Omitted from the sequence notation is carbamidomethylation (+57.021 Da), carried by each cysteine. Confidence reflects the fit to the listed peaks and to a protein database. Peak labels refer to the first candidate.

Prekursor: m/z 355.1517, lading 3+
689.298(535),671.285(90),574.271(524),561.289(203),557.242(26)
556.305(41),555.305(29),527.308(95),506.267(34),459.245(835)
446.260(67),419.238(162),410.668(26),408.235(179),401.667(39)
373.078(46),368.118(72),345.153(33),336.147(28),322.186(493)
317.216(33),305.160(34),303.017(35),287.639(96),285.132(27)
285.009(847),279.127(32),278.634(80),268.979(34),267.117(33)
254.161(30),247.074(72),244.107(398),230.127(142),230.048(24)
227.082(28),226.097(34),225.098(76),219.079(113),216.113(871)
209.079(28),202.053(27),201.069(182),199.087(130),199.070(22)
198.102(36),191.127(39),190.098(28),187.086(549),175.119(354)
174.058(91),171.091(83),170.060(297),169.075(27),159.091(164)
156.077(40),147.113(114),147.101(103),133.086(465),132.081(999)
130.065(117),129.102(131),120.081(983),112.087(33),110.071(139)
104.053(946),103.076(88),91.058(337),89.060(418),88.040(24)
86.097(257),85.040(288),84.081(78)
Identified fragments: 88.040 (imm D) | 104.053 (imm M) | 110.071 (imm H) | 112.087 (imm R-NH3) | 120.081 (imm F) | 159.091 (imm W) | 175.119 (y1) | 216.113 (a2) | 219.079 (MD-CO internal) | 226.097 (b2-H2O) | 230.127 (y3++) | 244.107 (b2) | 247.074 (MD internal) | 279.127 (y4-NH3++) | 285.132 (HF internal) | 287.639 (y4++) | 305.160 (y2-NH3) | 322.186 (y2) | 336.147 (y5-H2O++) | 345.153 (y5++) | 368.118 (DN[Deamidated]H internal) | 401.667 (y6-H2O++) | 459.245 (y3) | 557.242 (y4-NH3) | 574.271 (y4) | 671.285 (y5-H2O) | 689.298 (y5)
Putative peptide: GWMDN[Deamidated]HFR
ID confidence: 99%
PTMs: deamidation on N5; Molecular formula: C47H62N14O13S; Share of listed intensity explained: 50%; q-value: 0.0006

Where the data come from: Proteolysis: trypsin. Instrument = Q Exactive Plus.